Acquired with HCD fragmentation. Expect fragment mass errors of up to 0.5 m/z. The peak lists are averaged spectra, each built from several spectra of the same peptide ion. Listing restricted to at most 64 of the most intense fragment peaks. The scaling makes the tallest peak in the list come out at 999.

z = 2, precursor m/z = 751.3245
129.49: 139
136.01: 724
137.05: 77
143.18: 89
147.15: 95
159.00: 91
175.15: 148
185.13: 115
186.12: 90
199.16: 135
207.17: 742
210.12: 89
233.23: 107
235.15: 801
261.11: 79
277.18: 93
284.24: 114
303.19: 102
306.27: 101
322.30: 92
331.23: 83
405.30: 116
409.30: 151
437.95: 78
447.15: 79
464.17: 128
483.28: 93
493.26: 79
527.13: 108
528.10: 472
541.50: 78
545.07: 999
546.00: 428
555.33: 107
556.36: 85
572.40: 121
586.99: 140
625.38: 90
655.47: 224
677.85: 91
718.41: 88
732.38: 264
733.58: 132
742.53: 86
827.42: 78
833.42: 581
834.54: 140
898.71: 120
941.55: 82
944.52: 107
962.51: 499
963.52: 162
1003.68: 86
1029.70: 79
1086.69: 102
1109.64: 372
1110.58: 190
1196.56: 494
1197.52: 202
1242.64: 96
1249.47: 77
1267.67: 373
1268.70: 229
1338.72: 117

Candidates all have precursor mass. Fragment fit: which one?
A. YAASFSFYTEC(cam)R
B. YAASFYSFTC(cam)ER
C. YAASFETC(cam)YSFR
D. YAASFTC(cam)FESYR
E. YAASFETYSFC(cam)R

Answer: C
In terms of matched b and y ions, the counts are 11 for A, 10 for B, 14 for C, 9 for D and 11 for E.

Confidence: 99%
Peak labels:
235.15: b2
207.17: a2
833.42: y6
962.51: y7
1196.56: y9
1267.67: y10
1109.64: y8
732.38: y5
1268.70: y10 iso1
1197.52: y9 iso1
1110.58: y8 iso1
963.52: y7 iso1
409.30: y3
175.15: y1
834.54: y6 iso1
572.40: y4
1338.72: y11
555.33: y4-NH3 or y8^2
306.27: b3
322.30: y2
742.53: p-H2O^2
1249.47: y10-H2O